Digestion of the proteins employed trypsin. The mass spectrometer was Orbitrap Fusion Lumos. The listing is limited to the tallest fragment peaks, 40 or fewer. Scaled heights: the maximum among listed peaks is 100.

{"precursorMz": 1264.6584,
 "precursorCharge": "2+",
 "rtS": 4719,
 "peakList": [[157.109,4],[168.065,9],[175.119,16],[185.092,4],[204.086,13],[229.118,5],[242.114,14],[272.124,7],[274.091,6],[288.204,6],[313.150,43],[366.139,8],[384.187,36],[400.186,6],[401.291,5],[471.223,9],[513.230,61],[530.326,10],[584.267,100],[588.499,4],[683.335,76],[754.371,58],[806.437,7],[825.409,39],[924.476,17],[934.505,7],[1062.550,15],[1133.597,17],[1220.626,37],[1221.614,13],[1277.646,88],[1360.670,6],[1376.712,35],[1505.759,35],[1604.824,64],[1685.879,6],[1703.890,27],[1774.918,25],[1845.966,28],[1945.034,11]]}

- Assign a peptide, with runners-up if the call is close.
  * (ac)-AAGAAEAVAAVVEVGSAQQFEELLR (confident)

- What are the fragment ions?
  y_1: 175.119
y_2: 288.204
y_3: 401.291
y_4: 530.326
y_6: 806.437
y_7: 934.505
y_8: 1062.550
y_9: 1133.597
y_10: 1220.626
y_11: 1277.646
y_12: 1376.712
y_13: 1505.759
y_14: 1604.824
y_15: 1703.890
y_16: 1774.918
y_17: 1845.966
y_18: 1945.034
b_2: 185.092
b_3: 242.114
b_4: 313.150
b_5: 384.187
b_6: 513.230
b_7: 584.267
b_8: 683.335
b_9: 754.371
b_10: 825.409
b_11: 924.476
y_1-H2O: 157.109
y_15-H2O: 1685.879
VE internal: 229.118
AAE internal: 272.124